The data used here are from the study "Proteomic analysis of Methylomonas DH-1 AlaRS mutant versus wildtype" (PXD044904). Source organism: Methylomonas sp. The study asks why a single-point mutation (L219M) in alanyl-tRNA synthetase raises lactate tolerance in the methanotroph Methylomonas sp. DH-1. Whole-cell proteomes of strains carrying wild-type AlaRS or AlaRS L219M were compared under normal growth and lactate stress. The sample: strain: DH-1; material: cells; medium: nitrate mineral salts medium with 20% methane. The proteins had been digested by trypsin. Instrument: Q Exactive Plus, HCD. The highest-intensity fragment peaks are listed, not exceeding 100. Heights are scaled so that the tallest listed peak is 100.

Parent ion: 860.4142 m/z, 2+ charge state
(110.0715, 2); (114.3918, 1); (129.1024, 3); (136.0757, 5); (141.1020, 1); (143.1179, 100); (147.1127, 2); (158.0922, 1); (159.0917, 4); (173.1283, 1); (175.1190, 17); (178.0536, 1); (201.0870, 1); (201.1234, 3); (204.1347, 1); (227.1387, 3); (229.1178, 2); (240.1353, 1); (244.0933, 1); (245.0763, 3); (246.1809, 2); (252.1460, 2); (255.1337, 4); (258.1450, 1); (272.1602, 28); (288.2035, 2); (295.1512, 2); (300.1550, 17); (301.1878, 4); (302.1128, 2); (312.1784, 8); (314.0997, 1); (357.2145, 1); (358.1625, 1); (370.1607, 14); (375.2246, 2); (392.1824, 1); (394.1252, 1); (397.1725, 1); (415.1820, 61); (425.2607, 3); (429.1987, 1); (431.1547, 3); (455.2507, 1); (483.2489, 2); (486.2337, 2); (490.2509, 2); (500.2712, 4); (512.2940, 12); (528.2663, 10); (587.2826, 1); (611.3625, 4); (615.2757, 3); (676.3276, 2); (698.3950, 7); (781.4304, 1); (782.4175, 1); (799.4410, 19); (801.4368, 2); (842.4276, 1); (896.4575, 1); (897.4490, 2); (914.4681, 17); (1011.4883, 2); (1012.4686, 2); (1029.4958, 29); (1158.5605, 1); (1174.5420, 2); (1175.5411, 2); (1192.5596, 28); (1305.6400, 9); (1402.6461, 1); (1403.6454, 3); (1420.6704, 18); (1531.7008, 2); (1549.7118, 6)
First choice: [Carbamidomethyl]-LEDLYDDTSVSIHR
Chance of being right: 85%
Molecular formula: C73H114N20O28; Theoretical neutral mass: 1718.8111 Da; Explained intensity: 85%; Bond coverage: 13 of 13; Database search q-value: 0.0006; Precursor neutral mass: 1718.814 Da
Peak identities: 143.1179: a1+ | 415.1820: b3+ | 1029.4958: y9+ | 272.1602: a2+ | 1192.5596: y10+ | 799.4410: y7+ | 1420.6704: y12+ | 300.1550: b2+ | 175.1190: y1+ | 914.4681: y8+ | 512.2940: y4+ | 528.2663: b4+ | 1305.6400: y11+ | 312.1784: y2+ | 698.3950: y6+ | 1549.7118: y13+ | 136.0757: imm(Y) | 500.2712: a4+ | 611.3625: y5+ | 425.2607: y3+ | 201.1234: internal SI | 245.0763: internal ED | 1403.6454: y12-NH3+ | 229.1178: internal DL | 295.1512: y2-NH3+ | 110.0715: imm(H) | 1531.7008: y13-H2O+ | 1012.4686: y9-NH3+ | 1175.5411: y10-NH3+ | 897.4490: y8-NH3+ | 1011.4883: y9-H2O+ | 1174.5420: y10-H2O+ | 358.1625: internal EDL | 896.4575: y8-H2O+ | 782.4175: y7-NH3+ | 781.4304: y7-H2O+ | 394.1252: internal YDD | 392.1824: internal DLY | 158.0922: y1-NH3+ | 173.1283: internal SI-CO | 397.1725: b3-H2O+